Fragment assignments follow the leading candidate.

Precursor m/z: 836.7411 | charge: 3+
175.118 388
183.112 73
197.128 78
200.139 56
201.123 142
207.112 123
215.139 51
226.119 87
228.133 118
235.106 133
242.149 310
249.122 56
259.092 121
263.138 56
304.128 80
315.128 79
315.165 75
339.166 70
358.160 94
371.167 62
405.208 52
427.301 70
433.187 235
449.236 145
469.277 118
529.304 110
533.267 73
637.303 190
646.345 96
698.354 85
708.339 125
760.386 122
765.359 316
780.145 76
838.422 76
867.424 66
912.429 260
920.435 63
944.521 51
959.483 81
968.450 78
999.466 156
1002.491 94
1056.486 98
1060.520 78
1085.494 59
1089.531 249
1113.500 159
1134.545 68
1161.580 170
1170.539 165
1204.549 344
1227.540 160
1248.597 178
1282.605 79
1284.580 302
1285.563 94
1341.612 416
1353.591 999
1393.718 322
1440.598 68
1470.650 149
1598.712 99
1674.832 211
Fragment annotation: y1 175.118, y3 405.208, y4 533.267, y5 646.345, y6 760.386, y8 1002.491, y9 1089.531, y10 1204.549, y11 1341.612, y12 1470.650, y13 1598.712, y15^2 920.435, b2 242.149, b4 469.277, y5-NH3^2 315.165, int. NAE 315.128
Proposed sequence: IQLNAELQQEHDSNQNLQTER
P(correct): 99%
Theoretical neutral mass: 2507.2001 Da
Precursor mass error: +0.6 ppm
Explained intensity: 29%
Backbone bonds with an ion: 14 of 20
Observed mass: 2507.201 Da

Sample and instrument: The sample under study is from Schistosoma mansoni. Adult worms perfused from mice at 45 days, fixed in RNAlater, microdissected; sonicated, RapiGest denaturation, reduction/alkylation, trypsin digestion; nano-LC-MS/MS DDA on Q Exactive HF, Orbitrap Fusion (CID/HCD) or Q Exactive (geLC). The sample: material: male head; time: adult, 45 days after mouse infection; sex: male. The proteins were cleaved with trypsin.